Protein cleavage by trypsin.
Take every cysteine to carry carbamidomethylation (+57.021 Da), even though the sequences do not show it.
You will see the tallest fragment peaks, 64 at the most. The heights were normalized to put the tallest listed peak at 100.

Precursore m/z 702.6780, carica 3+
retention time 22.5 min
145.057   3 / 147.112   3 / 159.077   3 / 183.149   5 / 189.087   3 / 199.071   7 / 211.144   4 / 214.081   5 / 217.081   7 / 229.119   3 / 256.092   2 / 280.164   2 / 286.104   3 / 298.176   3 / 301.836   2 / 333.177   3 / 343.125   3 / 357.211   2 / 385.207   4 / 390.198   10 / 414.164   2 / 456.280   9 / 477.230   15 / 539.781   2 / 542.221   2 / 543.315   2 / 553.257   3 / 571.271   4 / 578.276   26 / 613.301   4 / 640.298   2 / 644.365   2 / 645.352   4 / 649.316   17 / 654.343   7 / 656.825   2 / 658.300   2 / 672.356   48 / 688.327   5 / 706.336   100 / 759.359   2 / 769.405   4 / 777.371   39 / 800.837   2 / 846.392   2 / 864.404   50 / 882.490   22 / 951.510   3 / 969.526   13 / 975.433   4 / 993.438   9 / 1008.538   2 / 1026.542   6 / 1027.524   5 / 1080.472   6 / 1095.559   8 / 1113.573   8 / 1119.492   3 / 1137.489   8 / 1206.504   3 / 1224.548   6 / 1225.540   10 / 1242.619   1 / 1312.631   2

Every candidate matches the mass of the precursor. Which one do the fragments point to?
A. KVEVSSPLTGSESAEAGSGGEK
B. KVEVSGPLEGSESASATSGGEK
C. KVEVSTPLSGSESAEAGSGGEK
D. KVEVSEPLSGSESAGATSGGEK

D (KVEVSEPLSGSESAGATSGGEK). How many b and y ions match? 7 for A, 9 for B, 8 for C and 24 for D.

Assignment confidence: 99%
Labelled peaks: 706.336 (y8), 864.404 (y10), 672.356 (b6), 777.371 (y9), 578.276 (y6), 882.490 (b8), 649.316 (y7), 477.230 (y5), 969.526 (b9), 390.198 (y4), 993.438 (y11), 456.280 (b4), 1137.489 (y13), 1095.559 (b11-H2O), 1113.573 (b11), 654.343 (b6-H2O), 199.071 (SE-H2O internal), 217.081 (SE internal), 1224.548 (y14), 1026.542 (b10), 1080.472 (y12), 688.327 (y8-H2O), 571.271 (PLSGSE internal), 211.144 (b2-NH3), 769.405 (b7), 385.207 (b7++), 613.301 (b12-NH3++), 975.433 (y11-H2O), 147.112 (y1), 159.077 (SA internal), 189.087 (TS internal), 1206.504 (y14-H2O), 951.510 (b9-H2O), 333.177 (y3), 298.176 (PLS internal), 1119.492 (y13-H2O), 229.119 (VE internal), 759.359 (y9-H2O), 543.315 (b5), 656.825 (b13-NH3++), 357.211 (b3), 846.392 (y10-H2O), 1312.631 (b13-NH3), 280.164 (PLS-H2O internal), 1008.538 (b10-H2O), 1242.619 (b12)